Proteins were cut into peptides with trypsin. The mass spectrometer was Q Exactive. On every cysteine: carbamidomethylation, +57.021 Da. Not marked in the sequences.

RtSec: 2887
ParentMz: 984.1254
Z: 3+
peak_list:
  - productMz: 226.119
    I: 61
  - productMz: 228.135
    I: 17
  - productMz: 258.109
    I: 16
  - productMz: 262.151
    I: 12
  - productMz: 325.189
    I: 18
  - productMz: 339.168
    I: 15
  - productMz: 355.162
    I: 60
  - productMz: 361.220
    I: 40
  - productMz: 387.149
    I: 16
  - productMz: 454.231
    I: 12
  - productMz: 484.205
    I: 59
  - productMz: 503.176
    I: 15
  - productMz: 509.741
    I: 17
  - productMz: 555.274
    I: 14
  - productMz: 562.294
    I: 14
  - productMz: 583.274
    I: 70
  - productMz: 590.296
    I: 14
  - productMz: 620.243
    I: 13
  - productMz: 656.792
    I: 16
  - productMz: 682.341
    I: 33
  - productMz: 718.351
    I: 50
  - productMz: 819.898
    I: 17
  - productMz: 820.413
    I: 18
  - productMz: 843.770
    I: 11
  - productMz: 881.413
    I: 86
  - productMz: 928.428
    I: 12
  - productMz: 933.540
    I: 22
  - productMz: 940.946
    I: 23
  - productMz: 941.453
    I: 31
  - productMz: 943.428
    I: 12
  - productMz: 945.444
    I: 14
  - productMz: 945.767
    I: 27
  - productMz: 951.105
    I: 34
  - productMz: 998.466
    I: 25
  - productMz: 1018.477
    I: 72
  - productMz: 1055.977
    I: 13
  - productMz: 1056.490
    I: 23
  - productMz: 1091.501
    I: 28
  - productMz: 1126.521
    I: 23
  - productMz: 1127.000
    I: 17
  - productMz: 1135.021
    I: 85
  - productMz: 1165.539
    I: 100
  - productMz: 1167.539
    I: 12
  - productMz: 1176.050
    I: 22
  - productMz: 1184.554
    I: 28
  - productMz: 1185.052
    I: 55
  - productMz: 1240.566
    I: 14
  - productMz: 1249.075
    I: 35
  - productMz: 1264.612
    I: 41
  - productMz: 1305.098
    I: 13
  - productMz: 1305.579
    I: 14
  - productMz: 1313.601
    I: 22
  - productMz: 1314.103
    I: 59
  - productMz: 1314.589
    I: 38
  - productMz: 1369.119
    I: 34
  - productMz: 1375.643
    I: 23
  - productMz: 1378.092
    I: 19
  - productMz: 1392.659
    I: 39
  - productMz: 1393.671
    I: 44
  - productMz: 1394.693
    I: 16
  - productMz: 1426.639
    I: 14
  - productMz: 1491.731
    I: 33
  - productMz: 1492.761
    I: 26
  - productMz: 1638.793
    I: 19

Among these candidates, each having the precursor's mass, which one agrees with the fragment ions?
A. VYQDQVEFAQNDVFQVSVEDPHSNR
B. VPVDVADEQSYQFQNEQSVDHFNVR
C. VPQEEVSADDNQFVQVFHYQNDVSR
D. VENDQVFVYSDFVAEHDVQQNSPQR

Result: C, VPQEEVSADDNQFVQVFHYQNDVSR. b and y ions matched: 0 for A, 0 for B, 25 for C and 0 for D.

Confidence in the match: almost certain
Ion assignments: y2 (262.151); y3 (361.220); y5 (590.296); y6 (718.351); y7 (881.413); y8 (1018.477); y8^2 (509.741); y9 (1165.539); y10 (1264.612); y11 (1392.659); y12 (1491.731); y13 (1638.793); y13^2 (819.898); y15^2 (940.946); y16^2 (998.466); y17^2 (1055.977); y18^2 (1091.501); y19^2 (1135.021); y20^2 (1184.554); y21^2 (1249.075); y22^2 (1313.601); y24^3 (951.105); b3 (325.189); b4 (454.231); b5 (583.274); b6 (682.341); y11-NH3 (1375.643); y19-NH3^2 (1126.521); y20-NH3^2 (1176.050); y21-NH3^2 (1240.566); y22-NH3^2 (1305.098); y23-NH3^2 (1369.119); a5 (555.274); int(PQ) (226.119); int(VQ) (228.135); int(QE) (258.109); int(PQE) (355.162); int(QEE) (387.149); int(PQEE) (484.205); y15^2 13C (941.453); y20^2 13C (1185.052); y22^2 13C (1314.103); y11 13C (1393.671)